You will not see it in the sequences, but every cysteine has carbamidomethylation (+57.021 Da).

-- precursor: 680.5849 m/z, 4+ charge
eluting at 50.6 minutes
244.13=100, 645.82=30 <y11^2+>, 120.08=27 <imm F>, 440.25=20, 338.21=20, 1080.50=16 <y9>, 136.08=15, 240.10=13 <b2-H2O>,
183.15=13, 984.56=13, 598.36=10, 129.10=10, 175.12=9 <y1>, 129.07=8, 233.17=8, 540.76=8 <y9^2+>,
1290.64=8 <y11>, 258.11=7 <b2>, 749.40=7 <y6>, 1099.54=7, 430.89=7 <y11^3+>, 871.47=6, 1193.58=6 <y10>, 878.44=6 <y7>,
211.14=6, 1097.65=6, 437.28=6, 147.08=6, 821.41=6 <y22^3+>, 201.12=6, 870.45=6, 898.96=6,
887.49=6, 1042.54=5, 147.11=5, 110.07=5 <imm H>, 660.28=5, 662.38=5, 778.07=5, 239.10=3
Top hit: EQMSLVHVGTEAFPISDESMIKDR (confidence 0.90)
Modifications: none
Precursor mass error: +4.1 ppm
Share of listed intensity explained: 33%
From protein: DNA excision repair protein ERCC-5 (ERCC5, P28715)
Organism: Homo sapiens
Neutral mass: 2718.310 Da
Order taken from the database: E1-Q2, M3-F13, S16-D17, S19-D23

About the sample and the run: In terms of species, the sample is from Homo sapiens. Protease for the digest: trypsin. Precursors were fragmented using HCD.